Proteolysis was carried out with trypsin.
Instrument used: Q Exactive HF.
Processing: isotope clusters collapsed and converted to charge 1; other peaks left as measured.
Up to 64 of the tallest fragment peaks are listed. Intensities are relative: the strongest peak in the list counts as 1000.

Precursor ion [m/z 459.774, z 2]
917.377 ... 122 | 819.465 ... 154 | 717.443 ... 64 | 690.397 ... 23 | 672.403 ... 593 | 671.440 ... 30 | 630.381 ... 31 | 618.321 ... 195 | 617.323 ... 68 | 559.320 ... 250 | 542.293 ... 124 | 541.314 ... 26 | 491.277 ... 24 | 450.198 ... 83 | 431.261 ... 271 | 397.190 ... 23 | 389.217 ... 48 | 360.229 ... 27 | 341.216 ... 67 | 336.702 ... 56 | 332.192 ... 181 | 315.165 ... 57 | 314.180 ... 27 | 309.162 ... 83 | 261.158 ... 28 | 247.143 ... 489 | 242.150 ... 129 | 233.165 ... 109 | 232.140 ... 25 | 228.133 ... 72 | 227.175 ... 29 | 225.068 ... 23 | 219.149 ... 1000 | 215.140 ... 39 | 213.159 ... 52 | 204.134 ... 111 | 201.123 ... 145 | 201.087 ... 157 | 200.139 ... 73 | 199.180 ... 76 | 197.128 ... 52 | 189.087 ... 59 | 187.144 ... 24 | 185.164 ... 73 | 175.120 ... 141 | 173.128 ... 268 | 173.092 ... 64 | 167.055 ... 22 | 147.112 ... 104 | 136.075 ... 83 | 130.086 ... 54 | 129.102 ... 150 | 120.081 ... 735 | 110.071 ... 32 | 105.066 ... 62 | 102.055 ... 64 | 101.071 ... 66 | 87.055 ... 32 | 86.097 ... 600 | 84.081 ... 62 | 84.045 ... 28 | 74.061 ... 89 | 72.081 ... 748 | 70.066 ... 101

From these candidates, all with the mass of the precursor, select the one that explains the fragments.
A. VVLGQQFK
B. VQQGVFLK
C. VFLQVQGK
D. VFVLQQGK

C, VFLQVQGK.

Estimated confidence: firm, 99%
Peaks accounted for:
a2+	219.149
imm. V	72.081
imm. F	120.081
imm. L/I	86.097
y6+	672.403
b2+	247.143
y4+	431.261
y5+	559.320
y3+	332.192
y7+	819.465
y1-H2O+	129.102
int LQ	242.150
y5-NH3+	542.293
y2+	204.134
int FL-CO	233.165
y1+	147.112
int QV-CO	200.139
int QV	228.133
int LQV	341.216
imm. Q	101.071
imm. K-NH3	84.081
y3-NH3+	315.165
y6++	336.702
y1-NH3+	130.086
int FLQ	389.217
int FL	261.158
imm. Q-NH3	84.045
y3-H2O+	314.180
b3+	360.229